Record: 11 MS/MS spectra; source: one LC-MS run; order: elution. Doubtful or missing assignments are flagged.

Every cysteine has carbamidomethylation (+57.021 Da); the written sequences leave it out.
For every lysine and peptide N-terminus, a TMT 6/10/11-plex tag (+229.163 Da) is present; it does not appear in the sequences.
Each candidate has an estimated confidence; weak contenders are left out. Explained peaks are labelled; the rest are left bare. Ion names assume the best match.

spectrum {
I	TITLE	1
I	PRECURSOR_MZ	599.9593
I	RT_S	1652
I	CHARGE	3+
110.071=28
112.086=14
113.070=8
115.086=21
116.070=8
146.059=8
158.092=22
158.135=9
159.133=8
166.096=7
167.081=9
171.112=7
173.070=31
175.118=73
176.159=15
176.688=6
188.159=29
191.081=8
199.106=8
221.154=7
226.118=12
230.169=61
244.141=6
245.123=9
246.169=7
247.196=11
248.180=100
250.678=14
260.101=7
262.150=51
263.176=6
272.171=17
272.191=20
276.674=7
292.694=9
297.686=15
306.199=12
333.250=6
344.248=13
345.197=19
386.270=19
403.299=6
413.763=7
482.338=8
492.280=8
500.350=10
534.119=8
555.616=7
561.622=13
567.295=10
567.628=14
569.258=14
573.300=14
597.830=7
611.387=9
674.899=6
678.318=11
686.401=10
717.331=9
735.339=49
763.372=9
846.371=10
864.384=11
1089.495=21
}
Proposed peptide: unknown

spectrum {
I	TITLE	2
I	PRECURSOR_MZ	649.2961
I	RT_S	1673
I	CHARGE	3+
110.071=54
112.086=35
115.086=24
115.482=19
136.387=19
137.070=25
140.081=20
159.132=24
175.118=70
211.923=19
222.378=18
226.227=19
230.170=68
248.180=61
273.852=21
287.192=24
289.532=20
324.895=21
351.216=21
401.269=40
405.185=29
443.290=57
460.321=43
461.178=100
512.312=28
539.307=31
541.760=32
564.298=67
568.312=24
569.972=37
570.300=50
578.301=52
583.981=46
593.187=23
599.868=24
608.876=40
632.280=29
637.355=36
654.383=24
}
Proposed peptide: none found

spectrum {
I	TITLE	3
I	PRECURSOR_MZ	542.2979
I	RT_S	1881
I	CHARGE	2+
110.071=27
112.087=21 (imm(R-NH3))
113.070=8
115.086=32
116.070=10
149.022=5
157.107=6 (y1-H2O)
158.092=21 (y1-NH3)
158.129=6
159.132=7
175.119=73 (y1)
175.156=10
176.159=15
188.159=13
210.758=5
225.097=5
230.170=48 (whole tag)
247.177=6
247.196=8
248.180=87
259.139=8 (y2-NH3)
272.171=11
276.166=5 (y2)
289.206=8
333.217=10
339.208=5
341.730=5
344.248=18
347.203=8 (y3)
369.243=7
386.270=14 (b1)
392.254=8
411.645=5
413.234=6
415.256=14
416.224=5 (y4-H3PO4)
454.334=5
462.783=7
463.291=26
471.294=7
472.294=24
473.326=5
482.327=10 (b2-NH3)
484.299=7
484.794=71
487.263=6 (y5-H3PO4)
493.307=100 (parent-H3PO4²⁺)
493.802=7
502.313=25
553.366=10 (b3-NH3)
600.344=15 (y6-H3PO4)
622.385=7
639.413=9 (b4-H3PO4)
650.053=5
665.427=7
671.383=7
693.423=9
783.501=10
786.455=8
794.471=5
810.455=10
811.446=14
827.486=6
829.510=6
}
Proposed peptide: RLAS[Phospho]ATR 95%
Protein: Tight junction-associated protein 1 (TJAP1, Q5JTD0)
Residues: 55-61
Organism: Homo sapiens

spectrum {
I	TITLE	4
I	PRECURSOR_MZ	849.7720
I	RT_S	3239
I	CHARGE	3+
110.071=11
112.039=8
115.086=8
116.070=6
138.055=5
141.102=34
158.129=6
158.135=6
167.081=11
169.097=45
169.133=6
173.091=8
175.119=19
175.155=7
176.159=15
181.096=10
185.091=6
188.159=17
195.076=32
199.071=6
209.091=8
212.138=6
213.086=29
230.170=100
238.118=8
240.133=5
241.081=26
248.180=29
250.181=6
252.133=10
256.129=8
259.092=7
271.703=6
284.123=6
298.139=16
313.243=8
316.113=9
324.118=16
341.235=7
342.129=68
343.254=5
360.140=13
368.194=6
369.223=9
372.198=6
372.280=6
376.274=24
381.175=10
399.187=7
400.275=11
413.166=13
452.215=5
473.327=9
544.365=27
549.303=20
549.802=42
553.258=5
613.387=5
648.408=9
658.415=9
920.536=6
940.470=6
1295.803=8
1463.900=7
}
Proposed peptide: unidentified

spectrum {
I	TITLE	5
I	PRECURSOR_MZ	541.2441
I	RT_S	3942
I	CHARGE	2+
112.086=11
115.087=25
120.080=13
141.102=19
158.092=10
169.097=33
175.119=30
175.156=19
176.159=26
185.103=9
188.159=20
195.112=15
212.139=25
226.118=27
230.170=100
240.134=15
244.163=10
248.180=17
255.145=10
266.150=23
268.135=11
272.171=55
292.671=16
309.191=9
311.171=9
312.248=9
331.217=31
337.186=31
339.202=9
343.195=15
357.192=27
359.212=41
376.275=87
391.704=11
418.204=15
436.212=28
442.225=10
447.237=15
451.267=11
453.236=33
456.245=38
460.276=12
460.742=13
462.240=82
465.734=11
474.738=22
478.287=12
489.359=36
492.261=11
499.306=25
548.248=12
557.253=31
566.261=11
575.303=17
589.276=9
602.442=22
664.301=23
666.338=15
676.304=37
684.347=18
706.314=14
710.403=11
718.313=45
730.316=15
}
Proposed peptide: no reliable match

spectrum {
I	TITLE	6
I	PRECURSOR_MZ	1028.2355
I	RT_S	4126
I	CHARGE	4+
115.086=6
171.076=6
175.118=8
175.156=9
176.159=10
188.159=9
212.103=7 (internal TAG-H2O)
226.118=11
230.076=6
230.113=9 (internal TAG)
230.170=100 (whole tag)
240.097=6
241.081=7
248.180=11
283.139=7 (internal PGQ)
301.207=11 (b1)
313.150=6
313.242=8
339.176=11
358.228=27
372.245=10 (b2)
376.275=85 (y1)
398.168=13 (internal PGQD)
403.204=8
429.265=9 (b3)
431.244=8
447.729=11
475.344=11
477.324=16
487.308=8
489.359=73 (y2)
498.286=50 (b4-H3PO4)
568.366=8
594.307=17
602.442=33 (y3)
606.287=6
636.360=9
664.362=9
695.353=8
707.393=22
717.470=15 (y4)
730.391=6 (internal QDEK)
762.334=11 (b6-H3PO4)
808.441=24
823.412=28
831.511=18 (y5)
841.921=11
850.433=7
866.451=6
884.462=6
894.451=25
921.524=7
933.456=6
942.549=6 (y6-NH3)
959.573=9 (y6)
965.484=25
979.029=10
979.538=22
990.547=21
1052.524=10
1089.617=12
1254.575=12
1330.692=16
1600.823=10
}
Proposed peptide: AAGS[Phospho]PS[Phospho]SSDQDEKLPGQDESTAGTSEQNDILK 25% / AAGS[Phospho]PSSS[Phospho]DQDEKLPGQDESTAGTSEQNDILK 15% / AAGS[Phospho]PSS[Phospho]SDQDEKLPGQDESTAGTSEQNDILK 10% / AAGS[Phospho]PSSSDQDEKLPGQDES[Phospho]TAGTSEQNDILK 10% / none of these 40%

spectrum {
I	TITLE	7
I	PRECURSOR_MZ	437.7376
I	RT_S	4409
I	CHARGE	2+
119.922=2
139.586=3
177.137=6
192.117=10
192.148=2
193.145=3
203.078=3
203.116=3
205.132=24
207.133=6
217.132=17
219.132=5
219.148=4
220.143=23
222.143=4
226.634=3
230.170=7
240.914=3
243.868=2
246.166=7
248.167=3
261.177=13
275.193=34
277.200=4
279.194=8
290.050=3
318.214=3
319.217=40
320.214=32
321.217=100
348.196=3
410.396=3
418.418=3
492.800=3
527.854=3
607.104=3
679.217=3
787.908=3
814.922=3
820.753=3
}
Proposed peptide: no peptide assigned

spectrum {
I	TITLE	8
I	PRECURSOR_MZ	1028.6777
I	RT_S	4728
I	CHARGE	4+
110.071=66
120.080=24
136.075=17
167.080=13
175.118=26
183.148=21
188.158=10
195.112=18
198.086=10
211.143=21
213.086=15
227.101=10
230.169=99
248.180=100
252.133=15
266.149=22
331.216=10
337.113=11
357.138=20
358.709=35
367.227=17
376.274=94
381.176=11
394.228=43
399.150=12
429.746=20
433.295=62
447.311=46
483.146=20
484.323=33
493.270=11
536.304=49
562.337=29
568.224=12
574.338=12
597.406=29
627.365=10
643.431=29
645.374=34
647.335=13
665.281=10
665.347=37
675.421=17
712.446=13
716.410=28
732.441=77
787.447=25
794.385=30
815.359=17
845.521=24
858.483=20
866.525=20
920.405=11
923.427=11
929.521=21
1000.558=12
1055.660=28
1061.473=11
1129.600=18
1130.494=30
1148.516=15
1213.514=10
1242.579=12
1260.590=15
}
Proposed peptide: unknown

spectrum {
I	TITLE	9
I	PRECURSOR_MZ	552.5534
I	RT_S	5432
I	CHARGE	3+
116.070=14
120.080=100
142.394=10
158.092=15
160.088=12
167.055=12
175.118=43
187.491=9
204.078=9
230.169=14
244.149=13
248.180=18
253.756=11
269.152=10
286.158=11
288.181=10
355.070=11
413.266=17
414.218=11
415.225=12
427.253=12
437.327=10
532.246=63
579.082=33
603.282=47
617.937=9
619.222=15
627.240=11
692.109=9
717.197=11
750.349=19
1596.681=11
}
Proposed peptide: unidentified

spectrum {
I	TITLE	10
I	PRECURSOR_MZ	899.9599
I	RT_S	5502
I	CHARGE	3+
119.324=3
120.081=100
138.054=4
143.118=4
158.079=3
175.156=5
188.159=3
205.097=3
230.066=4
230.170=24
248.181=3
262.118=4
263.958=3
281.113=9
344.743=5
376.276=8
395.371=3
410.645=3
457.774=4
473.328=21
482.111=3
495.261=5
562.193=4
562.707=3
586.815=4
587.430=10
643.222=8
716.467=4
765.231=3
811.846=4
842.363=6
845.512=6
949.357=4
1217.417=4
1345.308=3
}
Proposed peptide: no peptide assigned

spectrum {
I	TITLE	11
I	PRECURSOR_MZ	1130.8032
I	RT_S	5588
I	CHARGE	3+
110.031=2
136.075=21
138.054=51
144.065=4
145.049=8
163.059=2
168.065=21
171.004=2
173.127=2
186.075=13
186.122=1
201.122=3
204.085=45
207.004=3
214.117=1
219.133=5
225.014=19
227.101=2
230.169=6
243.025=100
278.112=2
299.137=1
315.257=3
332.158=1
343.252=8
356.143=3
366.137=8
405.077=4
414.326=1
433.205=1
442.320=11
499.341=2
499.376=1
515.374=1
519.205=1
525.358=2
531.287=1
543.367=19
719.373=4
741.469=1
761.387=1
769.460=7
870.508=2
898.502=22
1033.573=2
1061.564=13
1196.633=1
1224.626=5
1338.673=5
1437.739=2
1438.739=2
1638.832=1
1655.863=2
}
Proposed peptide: no confident match

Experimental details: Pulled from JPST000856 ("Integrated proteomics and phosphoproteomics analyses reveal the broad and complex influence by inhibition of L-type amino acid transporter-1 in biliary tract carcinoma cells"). Sample: Homo sapiens. Experimental condition: strain: KKU-213; material: biliary tract cancer cells; extract: IMAC phosphopeptide enrichment. Cleavage enzyme: trypsin. Analysis was carried out on Q Exactive.